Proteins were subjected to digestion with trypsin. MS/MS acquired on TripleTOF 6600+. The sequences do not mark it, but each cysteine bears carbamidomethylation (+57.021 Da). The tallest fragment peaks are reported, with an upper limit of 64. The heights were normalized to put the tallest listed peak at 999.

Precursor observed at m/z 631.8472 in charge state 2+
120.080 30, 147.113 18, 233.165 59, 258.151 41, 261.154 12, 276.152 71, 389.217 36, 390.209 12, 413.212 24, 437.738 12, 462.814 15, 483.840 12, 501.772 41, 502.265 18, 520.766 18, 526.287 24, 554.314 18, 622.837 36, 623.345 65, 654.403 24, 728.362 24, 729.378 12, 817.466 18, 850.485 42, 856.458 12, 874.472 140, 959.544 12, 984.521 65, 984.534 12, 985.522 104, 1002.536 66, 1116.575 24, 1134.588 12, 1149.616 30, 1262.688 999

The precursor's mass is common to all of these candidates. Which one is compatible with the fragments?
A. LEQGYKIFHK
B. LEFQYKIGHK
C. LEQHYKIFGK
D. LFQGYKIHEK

D - LFQGYKIHEK. Matched b and y ion counts: 3 for A, 4 for B, 3 for C and 13 for D.

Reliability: 99%
Ions assigned: 120.080 (imm(F)) | 147.113 (y1) | 233.165 (a2) | 276.152 (y2) | 389.217 (b3) | 413.212 (y3) | 437.738 (y7++) | 501.772 (y8++) | 622.837 (parent-H2O++) | 623.345 (parent-NH3++) | 654.403 (y5) | 817.466 (y6) | 850.485 (b7) | 856.458 (y7-H2O) | 874.472 (y7) | 984.521 (y8-H2O) | 985.522 (y8-NH3) | 1002.536 (y8) | 1116.575 (b9) | 1149.616 (y9) | 1262.688 (parent)